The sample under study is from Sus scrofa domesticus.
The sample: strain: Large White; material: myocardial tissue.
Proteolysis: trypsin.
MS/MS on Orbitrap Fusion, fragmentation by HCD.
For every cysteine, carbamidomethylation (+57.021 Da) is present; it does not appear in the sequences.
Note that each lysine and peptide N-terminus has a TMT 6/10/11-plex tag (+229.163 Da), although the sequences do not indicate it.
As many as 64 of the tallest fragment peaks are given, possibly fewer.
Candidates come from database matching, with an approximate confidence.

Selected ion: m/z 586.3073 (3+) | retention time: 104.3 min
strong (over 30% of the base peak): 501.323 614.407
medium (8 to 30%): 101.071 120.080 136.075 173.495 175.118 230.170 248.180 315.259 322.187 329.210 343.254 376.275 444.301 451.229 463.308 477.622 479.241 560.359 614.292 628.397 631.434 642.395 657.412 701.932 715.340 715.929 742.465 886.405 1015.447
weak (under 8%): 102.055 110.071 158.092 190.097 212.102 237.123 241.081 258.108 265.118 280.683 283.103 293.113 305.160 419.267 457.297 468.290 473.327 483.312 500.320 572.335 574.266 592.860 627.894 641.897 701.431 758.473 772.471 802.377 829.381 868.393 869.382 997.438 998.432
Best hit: ITGLQEGNTYEFR, 99%
Mods: only the fixed ones
Error: +0.4 ppm
Intensity explained: 62%
Cleavages seen: 12 of 12
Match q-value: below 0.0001
Residues whose order the peaks leave open: none
Peak assignments:
- Imm-Q, 101.071
- Imm-E, 102.055
- Imm-F, 120.080
- Imm-Y, 136.075
- y1-NH3, 158.092
- y1, 175.118
- whole tag, 230.170
- internal-TY-CO, 237.123
- internal-QE, 258.108
- internal-TY, 265.118
- internal-YE, 293.113
- y2-NH3, 305.160
- a1, 315.259
- y2, 322.187
- b1, 343.254
- b2, 444.301
- y3, 451.229
- a3, 473.327
- b3-H2O, 483.312
- b3, 501.323
- y4, 614.292
- b4, 614.407
- y5, 715.340
- b5, 742.465
- y6, 829.381
- y7-H2O, 868.393
- y7-NH3, 869.382
- y7, 886.405
- y8-H2O, 997.438
- y8, 1015.447